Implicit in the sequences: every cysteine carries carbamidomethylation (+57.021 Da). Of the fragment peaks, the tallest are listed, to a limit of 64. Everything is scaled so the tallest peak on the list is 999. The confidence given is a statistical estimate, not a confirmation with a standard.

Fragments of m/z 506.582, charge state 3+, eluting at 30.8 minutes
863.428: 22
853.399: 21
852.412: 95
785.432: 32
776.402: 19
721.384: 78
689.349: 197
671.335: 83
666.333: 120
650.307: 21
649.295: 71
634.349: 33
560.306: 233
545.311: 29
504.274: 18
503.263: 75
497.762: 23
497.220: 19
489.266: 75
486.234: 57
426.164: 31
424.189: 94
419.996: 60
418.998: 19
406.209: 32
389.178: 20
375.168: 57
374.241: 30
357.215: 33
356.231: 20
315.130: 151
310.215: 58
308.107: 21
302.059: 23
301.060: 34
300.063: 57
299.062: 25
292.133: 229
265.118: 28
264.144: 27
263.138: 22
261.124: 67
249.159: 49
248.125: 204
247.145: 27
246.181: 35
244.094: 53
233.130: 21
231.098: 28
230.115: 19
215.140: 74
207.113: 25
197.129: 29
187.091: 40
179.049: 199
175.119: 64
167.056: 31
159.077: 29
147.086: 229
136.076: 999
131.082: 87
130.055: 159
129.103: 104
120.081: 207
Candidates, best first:
- KNPYYYEADQVK [very high, 99%]
Modifications: none; Calculated mass: 1516.7198 Da; Source protein: Oligopeptide ABC transporter, periplasmic oligopeptide-binding protein (BruAb2_0684, Q577U3); Location: 215-226; Organism: Brucella abortus; Neutral mass: 1516.724 Da; Residues the ladder does not order: K1-Y4, V11-K12
Interpreted peaks: [(246.18, "y2"), (374.24, "y3"), (489.27, "y4"), (560.31, "y5"), (689.35, "y6"), (852.41, "y7"), (503.26, "b4"), (666.33, "b5"), (129.10, "y1-H2O"), (356.23, "y3-H2O"), (357.22, "y3-NH3"), (671.34, "y6-H2O"), (486.23, "b4-NH3"), (649.30, "b5-NH3"), (233.13, "PY-CO internal"), (244.09, "DQ internal"), (261.12, "PY internal"), (315.13, "ADQ internal"), (375.17, "NPY internal"), (424.19, "PYY internal"), (136.08, "imm(Y)")]

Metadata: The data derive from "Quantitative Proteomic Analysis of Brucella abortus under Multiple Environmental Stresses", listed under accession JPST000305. The sample was taken from Brucella abortus. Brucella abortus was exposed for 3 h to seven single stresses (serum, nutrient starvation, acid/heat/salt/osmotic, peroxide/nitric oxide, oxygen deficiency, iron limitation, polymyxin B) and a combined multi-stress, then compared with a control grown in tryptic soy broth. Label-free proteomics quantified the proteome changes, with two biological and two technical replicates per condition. Recorded for this sample: strain: 104-M; material: cells. Proteolysis: trypsin. The spectra were recorded on Q Exactive.